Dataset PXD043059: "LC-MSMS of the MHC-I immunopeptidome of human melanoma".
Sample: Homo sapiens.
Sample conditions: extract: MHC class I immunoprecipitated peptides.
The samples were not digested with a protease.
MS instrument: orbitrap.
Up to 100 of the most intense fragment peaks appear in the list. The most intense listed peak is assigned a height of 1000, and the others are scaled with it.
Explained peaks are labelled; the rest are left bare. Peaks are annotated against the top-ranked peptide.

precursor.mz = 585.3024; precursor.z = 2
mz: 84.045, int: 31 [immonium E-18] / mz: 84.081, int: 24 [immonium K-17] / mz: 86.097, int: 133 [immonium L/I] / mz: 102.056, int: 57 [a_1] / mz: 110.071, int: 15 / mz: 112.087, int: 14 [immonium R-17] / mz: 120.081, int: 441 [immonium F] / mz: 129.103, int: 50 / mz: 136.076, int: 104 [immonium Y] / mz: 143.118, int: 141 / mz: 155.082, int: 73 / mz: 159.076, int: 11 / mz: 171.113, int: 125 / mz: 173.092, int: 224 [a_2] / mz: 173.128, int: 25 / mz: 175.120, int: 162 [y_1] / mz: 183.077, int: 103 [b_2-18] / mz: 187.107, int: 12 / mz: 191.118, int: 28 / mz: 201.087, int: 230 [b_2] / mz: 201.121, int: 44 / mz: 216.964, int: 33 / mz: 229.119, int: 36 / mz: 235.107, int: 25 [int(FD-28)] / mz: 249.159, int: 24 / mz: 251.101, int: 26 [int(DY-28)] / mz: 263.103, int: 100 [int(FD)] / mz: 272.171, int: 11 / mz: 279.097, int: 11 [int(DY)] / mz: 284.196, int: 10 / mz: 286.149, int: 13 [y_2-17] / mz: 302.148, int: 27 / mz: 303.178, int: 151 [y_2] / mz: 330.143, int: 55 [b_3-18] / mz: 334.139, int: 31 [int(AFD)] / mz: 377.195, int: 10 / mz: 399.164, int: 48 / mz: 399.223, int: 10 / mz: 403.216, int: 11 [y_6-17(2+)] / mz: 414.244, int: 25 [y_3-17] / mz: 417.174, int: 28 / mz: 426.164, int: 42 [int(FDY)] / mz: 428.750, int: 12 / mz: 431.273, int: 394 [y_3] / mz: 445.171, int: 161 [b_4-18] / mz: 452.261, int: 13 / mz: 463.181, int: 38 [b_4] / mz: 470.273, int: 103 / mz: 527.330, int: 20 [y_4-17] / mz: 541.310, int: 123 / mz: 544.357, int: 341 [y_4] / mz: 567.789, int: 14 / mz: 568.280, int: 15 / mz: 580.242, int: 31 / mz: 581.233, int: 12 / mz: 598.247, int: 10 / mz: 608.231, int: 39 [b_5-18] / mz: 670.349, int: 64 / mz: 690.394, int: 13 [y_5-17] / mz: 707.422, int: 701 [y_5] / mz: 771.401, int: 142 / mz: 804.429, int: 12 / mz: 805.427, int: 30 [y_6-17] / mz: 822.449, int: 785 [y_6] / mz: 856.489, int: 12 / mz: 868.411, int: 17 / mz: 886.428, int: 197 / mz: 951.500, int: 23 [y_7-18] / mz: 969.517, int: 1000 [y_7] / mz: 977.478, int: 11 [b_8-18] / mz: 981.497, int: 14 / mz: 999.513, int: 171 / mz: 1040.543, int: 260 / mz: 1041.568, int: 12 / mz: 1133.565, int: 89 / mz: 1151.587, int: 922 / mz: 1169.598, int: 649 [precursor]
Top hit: EAFDYIKQR (prob. 0.99)
Theoretical neutral mass: 1168.5877 Da
Intensity explained: 67%
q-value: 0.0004
Taxon: Homo sapiens
Neutral mass: 1168.590 Da
Order not shown by the fragments: E1-A2